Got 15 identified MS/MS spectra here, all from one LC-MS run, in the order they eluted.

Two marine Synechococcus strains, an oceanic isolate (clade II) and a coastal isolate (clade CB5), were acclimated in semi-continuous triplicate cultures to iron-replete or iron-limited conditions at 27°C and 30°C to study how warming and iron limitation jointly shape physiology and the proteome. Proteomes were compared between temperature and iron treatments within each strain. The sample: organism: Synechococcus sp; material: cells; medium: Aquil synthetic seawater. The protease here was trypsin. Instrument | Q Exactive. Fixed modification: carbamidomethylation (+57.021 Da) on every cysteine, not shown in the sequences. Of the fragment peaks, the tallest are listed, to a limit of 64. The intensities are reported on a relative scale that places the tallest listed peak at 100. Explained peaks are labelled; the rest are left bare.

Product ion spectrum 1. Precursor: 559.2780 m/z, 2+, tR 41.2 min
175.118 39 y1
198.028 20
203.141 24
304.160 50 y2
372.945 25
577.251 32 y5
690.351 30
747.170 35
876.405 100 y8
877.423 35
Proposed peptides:
1. LQDAISADER [0.99]
Explained intensity: 57% | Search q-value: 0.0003

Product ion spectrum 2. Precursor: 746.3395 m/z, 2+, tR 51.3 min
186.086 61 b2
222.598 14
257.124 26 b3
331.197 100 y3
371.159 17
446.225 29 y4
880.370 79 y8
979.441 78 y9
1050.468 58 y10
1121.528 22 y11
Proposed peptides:
1. ANANAAVSSMEDPSK [0.99]
Explained intensity: 94% | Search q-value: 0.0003

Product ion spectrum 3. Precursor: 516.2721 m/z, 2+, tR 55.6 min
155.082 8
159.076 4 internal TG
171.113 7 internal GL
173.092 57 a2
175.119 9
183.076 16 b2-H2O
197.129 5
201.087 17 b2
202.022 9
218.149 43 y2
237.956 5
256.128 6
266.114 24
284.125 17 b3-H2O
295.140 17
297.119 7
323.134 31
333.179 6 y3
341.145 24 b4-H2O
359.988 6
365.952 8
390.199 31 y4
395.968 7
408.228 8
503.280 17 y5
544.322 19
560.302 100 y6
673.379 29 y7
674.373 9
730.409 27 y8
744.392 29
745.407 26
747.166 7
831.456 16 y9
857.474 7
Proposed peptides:
1. EATGLGLGDAK [0.99]
Explained intensity: 62% | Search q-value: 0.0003

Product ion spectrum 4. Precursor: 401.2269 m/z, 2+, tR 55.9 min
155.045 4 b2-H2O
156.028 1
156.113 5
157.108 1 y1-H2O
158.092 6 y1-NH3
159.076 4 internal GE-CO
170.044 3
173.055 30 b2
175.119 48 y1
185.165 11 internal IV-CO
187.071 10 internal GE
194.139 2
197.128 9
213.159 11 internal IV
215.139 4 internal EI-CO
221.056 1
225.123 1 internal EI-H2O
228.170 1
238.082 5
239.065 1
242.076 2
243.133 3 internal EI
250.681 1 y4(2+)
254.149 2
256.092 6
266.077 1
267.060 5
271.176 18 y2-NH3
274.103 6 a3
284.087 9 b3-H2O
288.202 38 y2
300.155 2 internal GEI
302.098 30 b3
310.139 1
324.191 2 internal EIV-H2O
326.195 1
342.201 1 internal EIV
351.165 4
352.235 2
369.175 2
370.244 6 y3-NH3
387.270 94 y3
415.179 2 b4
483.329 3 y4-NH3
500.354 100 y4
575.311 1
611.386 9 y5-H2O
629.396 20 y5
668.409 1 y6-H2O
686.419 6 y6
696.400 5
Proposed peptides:
1. DGEIVLR [0.99]
Explained intensity: 89% | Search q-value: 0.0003

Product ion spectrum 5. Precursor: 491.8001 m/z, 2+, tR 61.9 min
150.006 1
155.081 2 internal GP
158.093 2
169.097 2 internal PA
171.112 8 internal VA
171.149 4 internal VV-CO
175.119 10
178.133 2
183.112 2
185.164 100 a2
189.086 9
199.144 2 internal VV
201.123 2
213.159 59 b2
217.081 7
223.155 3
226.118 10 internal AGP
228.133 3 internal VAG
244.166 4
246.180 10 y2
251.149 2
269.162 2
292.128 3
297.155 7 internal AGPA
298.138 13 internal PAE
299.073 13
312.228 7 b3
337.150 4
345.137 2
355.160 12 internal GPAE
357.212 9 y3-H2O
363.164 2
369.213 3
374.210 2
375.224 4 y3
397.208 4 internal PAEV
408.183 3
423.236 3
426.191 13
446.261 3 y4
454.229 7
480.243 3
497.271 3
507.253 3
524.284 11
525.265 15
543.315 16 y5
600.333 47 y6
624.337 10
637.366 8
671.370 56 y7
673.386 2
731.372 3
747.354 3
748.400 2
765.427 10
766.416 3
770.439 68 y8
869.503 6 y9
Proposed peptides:
1. LVVAGPAEVK [0.99]
Explained intensity: 72% | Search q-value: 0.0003

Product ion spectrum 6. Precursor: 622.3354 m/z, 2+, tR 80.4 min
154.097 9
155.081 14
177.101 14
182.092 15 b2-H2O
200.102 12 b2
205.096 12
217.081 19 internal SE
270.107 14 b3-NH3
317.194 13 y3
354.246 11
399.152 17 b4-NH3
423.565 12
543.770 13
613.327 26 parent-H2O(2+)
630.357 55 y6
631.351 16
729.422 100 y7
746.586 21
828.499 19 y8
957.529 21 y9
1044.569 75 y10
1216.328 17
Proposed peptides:
1. QASEVVALEAAR [0.99]
Explained intensity: 73% | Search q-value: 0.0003

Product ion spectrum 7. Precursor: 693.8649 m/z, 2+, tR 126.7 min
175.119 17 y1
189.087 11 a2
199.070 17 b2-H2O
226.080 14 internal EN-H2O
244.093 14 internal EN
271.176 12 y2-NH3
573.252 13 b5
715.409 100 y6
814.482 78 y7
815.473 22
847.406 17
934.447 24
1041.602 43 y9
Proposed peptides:
1. DTENLVNAELLR [0.90]
Explained intensity: 83% | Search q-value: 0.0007

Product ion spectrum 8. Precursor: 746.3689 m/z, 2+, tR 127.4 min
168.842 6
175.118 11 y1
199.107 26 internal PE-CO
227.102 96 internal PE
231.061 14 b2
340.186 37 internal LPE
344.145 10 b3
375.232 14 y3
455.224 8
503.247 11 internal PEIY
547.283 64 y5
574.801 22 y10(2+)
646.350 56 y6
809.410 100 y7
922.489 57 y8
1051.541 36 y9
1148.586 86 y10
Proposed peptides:
1. DDLPEIYVGDTVR [0.99]
Explained intensity: 98% | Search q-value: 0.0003

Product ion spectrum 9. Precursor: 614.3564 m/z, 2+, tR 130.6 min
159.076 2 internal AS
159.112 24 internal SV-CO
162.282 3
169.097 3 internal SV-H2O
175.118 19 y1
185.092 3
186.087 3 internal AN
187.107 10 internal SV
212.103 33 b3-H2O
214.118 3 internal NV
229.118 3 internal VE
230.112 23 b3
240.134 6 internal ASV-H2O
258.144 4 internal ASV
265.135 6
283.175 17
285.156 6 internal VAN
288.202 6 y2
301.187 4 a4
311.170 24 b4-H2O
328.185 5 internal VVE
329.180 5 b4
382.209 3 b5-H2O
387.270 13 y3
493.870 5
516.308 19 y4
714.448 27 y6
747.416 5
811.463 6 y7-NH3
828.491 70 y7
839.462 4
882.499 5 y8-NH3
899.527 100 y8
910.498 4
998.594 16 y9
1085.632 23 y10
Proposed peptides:
1. AASVANVVEVLR [0.99]
Explained intensity: 91% | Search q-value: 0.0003

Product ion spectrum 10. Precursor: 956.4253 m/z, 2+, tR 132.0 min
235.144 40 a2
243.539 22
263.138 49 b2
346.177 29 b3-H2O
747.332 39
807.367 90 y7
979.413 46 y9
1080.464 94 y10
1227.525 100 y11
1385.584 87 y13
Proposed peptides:
1. YVTYSAFTGDASVMEDR [0.90]
Explained intensity: 90% | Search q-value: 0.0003

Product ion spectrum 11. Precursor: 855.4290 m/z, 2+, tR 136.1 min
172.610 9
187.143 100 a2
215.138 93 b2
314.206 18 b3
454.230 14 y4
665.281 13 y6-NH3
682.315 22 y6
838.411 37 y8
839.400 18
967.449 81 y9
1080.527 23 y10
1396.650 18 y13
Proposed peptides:
1. TLVANMIEGVNNGYSK [0.90]
Explained intensity: 94% | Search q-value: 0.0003

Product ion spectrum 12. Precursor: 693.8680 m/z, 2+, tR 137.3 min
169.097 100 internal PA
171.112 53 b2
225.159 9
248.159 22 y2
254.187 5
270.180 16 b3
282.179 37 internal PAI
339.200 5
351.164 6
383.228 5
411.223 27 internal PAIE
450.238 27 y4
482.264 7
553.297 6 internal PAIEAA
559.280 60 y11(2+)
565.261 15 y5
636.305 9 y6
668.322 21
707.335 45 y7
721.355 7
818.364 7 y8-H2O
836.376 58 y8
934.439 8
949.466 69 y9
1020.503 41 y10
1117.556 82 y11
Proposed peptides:
1. GLVPAIEAADAMTK [0.99]
Explained intensity: 90% | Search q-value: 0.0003

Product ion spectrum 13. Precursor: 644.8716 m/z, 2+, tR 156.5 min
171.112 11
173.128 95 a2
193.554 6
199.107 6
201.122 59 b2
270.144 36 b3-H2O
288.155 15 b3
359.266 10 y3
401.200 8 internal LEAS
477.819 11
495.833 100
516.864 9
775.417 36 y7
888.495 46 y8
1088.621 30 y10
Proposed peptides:
1. SLSLLEASELVK [0.90]
Explained intensity: 70% | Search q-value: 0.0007

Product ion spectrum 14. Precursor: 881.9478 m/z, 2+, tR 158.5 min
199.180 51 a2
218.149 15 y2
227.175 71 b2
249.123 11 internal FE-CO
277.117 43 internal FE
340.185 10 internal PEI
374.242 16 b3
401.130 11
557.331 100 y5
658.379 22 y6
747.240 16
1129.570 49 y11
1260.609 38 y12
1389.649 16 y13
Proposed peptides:
1. ILFEMGGDEITPEIAK [0.90]
Explained intensity: 94% | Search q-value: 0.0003

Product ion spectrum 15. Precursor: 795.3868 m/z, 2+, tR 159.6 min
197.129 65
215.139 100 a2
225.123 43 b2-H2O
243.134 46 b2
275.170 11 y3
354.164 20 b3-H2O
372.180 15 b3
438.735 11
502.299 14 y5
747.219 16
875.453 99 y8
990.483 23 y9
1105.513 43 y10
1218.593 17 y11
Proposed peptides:
1. EIELDDPFENLGAK [0.99]
Explained intensity: 82% | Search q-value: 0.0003